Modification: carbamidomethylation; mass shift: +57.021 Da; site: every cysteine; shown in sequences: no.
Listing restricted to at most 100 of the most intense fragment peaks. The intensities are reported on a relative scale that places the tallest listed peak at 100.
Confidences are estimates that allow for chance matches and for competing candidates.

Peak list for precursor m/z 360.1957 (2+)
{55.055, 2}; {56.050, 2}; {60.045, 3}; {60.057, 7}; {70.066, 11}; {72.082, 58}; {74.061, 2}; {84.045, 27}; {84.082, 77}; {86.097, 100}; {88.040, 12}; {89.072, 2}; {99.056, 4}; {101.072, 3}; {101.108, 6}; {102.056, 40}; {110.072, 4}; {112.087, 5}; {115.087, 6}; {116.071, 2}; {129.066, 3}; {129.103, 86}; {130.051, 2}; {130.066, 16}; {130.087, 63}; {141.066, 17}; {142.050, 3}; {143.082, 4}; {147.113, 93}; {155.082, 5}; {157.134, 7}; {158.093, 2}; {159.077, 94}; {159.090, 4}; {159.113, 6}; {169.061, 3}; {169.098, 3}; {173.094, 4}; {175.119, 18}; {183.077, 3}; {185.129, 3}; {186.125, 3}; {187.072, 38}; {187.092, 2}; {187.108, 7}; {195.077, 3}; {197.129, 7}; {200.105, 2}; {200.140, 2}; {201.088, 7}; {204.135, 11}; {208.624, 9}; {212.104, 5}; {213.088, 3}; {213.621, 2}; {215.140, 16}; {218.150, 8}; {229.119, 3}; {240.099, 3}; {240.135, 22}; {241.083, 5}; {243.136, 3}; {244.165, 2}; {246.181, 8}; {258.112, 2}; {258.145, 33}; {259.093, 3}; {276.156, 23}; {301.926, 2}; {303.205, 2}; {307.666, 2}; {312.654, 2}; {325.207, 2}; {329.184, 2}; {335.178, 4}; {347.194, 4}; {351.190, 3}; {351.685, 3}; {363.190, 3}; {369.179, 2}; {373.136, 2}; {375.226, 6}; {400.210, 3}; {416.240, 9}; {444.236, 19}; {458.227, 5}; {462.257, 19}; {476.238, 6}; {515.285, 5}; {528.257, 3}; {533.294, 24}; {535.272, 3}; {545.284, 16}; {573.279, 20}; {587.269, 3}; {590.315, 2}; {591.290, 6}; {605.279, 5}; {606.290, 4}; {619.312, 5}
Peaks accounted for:
| m/z | ion |
|---|---|
| 175.12 | y1 |
| 462.26 | y4 |
| 159.08 | b2 |
| 258.15 | b3 |
| 545.28 | b6 |
| 158.09 | y1-NH3 |
| 141.07 | b2-H2O |
| 240.14 | b3-H2O |
| 60.05 | a1 |
| 351.19 | precursor-H2O(2+) |
| 351.69 | precursor-NH3(2+) |
| 72.08 | Imm-V |
| 112.09 | Imm-R-NH3 |
Candidates, best first:
1) SAVVMGR (25%)
2) other (75%)

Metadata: Organism(s): Homo sapiens. Experimental condition: treatment: vehicle (DMSO); time: 7 h; method: label-free. Proteolysis: trypsin. Ion dissociation was performed by HCD.